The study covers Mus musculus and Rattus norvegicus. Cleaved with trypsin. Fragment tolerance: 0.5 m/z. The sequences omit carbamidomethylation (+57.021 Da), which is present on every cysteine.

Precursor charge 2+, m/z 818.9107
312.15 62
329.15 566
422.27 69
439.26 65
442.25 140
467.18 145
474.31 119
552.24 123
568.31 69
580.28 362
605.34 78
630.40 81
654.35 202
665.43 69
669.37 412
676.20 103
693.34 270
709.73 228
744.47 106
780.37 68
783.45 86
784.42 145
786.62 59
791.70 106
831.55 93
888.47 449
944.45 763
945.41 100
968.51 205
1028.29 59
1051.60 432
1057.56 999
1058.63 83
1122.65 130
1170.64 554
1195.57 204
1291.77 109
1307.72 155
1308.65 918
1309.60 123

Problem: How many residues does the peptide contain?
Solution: Residues: 14.

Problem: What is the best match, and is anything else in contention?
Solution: SNQHLICDNLLPGR, probability 0.90

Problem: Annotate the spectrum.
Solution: y3 +PGR at 329.15; y4 +L at 442.25; y6 +NL at 669.37; y7 +D at 784.42; y8 +C at 944.45; y9 +I at 1057.56; y10 +L at 1170.64; y11 +H at 1307.72; y11²⁺ at 654.35; b4 at 467.18; b5 +L at 580.28; b6 +I at 693.34; b8 +CD at 968.51; b10 +NL at 1195.57; b11 +L at 1308.65; b6-NH3 at 676.20; a4 at 439.26; a5 at 552.24; a6 at 665.43; y8 13C at 945.41; y9 13C at 1058.63; b11 13C at 1309.60

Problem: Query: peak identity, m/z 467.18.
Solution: Assignment for m/z 467.18: b4, i.e. the first 4 residues (SNQH), charge 1+.